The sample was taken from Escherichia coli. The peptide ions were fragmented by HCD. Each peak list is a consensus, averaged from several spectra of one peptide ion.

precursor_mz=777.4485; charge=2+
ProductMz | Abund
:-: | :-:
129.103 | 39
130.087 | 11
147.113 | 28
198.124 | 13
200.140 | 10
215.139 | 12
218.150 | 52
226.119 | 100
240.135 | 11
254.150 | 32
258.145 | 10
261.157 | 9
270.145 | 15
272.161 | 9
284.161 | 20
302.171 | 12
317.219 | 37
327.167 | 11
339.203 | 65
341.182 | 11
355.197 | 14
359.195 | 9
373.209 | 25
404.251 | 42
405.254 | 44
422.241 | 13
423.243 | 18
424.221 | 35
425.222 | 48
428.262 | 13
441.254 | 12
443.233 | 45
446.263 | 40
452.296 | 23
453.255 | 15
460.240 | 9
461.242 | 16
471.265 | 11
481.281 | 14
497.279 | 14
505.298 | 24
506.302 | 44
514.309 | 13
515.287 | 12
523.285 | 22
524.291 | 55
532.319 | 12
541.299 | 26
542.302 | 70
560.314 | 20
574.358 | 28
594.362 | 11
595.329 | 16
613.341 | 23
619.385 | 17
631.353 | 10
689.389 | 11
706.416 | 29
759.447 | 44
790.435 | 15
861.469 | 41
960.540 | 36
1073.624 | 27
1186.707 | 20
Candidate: AAPQLLVATDKPTTK (99%)
Molecular formula: C69H120N18O22; Matched intensity: 31%; From protein: Flagellar hook-length control protein (fliK, P52614); Residues: 46-60; Protein's organism: Escherichia coli; Residues whose order the peaks leave open: P12-T14
Annotated peaks:
147.113  y1
446.263  y4
574.358  y5
689.389  y6
790.435  y7
861.469  y8
960.540  y9
1073.624  y10
1186.707  y11
706.416  y13 2+
240.135  b3
481.281  b5
594.362  b6
129.103  y1-H2O
130.087  y1-NH3
254.150  internal VAT-H2O
272.161  internal VAT
339.203  internal PQL
341.182  internal DKP
452.296  internal PQLL